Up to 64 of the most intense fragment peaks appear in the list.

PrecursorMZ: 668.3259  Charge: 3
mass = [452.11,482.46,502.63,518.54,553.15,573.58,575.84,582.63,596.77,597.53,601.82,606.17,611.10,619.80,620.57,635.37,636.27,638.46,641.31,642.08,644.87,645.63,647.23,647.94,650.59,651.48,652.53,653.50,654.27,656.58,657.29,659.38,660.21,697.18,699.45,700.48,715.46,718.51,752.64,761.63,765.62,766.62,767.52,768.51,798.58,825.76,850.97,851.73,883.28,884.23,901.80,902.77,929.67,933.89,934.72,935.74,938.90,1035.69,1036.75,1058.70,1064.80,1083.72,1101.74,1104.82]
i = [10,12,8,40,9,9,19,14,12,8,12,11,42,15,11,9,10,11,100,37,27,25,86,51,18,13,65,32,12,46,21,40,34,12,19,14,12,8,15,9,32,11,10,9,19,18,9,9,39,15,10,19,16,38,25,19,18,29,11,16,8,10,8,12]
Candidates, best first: {"HTDVM[+15.9949]DAITTHLGIGSYR": 0.99}
Modifications: oxidation on M5
Monoisotopic mass: 2001.9578 Da
Share of listed intensity explained: 24%
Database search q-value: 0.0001
Precursor neutral mass: 2001.956 Da
Order not fixed by the main ion series: V4-D6, A7-I8, G13-I14, G15-R18
Ions assigned:
652.53: y6
883.28: y16^2+
933.89: y17^2+
765.62: y7
653.50: y6 iso1
902.77: y8
825.76: y15^2+
482.46: y4
1104.82: y10
715.46: b6
766.62: y7 iso1
553.15: y10^2+
761.63: b14^2+
502.63: y9^2+
1101.74: b10

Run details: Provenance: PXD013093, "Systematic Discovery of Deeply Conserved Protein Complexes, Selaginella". In terms of species, the sample is from Selaginella moellendorffii. Digestion enzyme: trypsin. Mass spectrometer: Orbitrap Fusion Lumos. The fragment scans are low resolution (about ±0.5 m/z).